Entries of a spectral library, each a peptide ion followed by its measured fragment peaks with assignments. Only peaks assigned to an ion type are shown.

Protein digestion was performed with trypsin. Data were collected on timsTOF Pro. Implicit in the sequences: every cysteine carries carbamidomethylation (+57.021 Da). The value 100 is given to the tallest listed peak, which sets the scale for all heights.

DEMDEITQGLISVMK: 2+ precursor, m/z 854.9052
376.114 13 b_3
464.250 56 y_4
491.138 15 b_4
577.330 20 y_5
592.190 13 a_5
602.164 22 b_5-H2O
620.178 81 b_5
690.406 6 y_6
705.270 7 a_6
732.872 7 y_13 2+
733.266 17 b_6
747.433 32 y_7
816.294 9 b_7-H2O
834.309 11 b_7
875.496 25 y_8
962.368 10 b_8
976.542 100 y_9
1218.678 7 y_11
1245.538 14 b_11
1333.693 6 y_12
Certainty: very strong, 99%

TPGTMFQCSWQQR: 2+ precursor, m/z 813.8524
303.173 12 y_2
357.173 35 b_4
431.230 11 y_3
470.212 13 b_5-H2O
488.218 23 b_5
635.278 14 b_6
704.346 23 y_5
763.331 58 b_7
804.852 41 prec-H2O 2+
805.339 100 prec-NH3 2+
864.368 40 y_6
992.442 21 y_7
1139.502 37 y_8
Certainty: very strong, 99%

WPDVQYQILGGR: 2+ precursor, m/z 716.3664
399.160 39 b_3
402.244 21 y_4
498.235 41 b_4
515.325 21 y_5
623.329 63 y_11 2+
623.828 64 y_11 2+ iso1
643.380 65 y_6
707.854 54 prec-NH3 2+
806.443 72 y_7
917.484 20 y_8-NH3
934.501 100 y_8
1013.463 14 b_8-NH3
1033.573 20 y_9
1034.577 21 y_9 iso1
1131.579 23 y_10-NH3
1143.573 24 b_9
1148.595 36 y_10
1245.650 37 y_11
1246.655 40 y_11 iso1
Certainty: very strong, 99%